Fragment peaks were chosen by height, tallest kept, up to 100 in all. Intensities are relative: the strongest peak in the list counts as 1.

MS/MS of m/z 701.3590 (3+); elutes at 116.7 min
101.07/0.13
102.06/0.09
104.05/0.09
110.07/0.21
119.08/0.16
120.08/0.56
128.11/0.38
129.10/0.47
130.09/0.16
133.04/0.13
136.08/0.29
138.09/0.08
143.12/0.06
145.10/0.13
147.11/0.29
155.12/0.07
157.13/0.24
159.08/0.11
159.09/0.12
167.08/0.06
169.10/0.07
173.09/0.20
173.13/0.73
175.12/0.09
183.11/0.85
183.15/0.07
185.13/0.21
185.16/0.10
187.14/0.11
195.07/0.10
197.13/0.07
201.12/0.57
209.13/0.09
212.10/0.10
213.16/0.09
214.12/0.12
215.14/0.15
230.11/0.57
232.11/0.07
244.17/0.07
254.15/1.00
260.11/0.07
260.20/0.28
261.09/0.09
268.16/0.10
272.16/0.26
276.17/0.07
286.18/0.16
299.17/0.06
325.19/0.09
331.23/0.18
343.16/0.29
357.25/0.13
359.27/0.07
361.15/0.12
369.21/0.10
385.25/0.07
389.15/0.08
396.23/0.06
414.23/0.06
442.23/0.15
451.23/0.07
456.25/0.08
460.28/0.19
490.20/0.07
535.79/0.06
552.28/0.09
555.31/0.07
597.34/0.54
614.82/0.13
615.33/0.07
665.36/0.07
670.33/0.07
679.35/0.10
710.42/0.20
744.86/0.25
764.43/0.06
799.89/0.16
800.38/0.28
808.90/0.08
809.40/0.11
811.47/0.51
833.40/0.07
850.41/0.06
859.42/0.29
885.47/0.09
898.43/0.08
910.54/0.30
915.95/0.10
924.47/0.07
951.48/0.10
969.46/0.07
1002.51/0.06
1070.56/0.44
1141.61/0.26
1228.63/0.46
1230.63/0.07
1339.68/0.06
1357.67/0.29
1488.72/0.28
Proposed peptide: VTALTQMESAC(+57.02)VTIHEALK, 99%
Modifications: carbamidomethylation on C11; Monoisotopic mass: 2101.0548 Da; Mass error: +0.2 ppm; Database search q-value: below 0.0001; From protein: Transmembrane emp24 domain-containing protein 3 (Tmed3, Q78IS1); Protein positions: 138-156; Protein's organism: Mus musculus; Neutral mass: 2101.055 Da
Labelled peaks: 101.07 [imm. Q], 102.06 [imm. E], 104.05 [imm. M], 110.07 [imm. H], 129.10 [y1-H2O+], 130.09 [y1-NH3+], 133.04 [imm. C(cam)], 145.10 [int TA-CO], 147.11 [y1+], 157.13 [int AL-CO], 159.08 [int SA], 173.09 [int TA], 173.13 [a2+], 183.11 [b2-H2O+], 185.13 [int AL], 187.14 [int LT-CO], 197.13 [int LT-H2O], 201.12 [b2+], 212.10 [int TQ-H2O], 215.14 [int LT], 230.11 [int TQ], 232.11 [int QM-CO], 244.17 [a3+], 254.15 [b3-H2O+], 260.11 [int QM], 260.20 [y2+], 261.09 [int ME], 268.16 [int TAL-H2O], 272.16 [b3+], 286.18 [int TAL], 299.17 [y5++], 331.23 [y3+], 357.25 [a4+], 361.15 [int TQM], 385.25 [b4+], 389.15 [int QME], 414.23 [int ALTQ], 451.23 [int IHEA], 460.28 [y4+], 490.20 [int TQME], 535.79 [y9++], 597.34 [y5+], 614.82 [y11++], 670.33 [y12-H2O++], 679.35 [y12++], 710.42 [y6+], 744.86 [y13++], 799.89 [y14-H2O++], 800.38 [y14-NH3++], 808.90 [y14++], 809.40 [y14++ M+1], 811.47 [y7+], 850.41 [y15-H2O++], 859.42 [y15++], 910.54 [y8+], 915.95 [y16++], 951.48 [y17++], 969.46 [b18-H2O++], 1070.56 [y9+], 1141.61 [y10+], 1228.63 [y11+], 1339.68 [y12-H2O+], 1357.67 [y12+], 1488.72 [y13+]

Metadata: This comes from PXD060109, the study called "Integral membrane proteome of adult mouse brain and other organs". The sample derives from Mus musculus. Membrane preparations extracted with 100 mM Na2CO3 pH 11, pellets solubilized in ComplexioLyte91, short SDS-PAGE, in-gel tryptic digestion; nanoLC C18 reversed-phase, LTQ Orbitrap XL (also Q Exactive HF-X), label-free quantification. The sample: genotype: wild type; material: bladder; extract: integral membrane fraction (carbonate-extracted); time: adult. Enzyme used for proteolysis: trypsin.